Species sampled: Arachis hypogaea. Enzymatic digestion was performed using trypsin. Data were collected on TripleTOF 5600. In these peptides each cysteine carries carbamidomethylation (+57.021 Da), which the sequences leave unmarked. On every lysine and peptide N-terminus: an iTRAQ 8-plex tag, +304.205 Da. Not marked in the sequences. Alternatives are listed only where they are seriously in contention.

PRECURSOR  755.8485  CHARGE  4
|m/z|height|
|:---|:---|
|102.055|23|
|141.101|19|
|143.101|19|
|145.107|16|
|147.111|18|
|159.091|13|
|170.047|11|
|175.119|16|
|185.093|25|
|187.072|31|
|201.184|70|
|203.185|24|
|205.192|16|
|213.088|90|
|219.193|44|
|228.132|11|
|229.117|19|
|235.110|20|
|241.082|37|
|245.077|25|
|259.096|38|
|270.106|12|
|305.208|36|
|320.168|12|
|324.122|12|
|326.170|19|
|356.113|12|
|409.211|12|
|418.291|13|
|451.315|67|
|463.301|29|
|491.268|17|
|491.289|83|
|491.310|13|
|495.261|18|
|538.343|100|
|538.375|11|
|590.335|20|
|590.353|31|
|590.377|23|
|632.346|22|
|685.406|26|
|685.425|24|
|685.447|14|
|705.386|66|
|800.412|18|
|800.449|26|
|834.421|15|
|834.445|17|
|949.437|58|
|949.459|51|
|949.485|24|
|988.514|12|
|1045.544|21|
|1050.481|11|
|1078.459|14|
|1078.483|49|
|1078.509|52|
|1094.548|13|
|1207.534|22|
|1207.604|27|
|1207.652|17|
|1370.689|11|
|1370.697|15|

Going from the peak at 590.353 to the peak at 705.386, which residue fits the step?
A difference of 115.033 is observed; it matches aspartate (D), residue mass 115.027.

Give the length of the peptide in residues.
22 residues.

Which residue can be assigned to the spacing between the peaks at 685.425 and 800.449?
A difference of 115.024 is observed; it matches aspartate (D), residue mass 115.027.

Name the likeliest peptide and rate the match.
WVDEDEEEGAGEPDLGGMDFSK (99%)

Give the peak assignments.
538.343	y2
491.289	b1
451.315	y1
705.386	b3
1078.509	b6
949.459	b5
590.353	b2
463.301	a1
800.449	y4
685.425	y3
102.055	imm E
1207.534	b7
1045.544	y7
326.170	int. PDL
834.421	b4
159.091	imm W
988.514	y6
1370.689	y10
228.132	int. LGG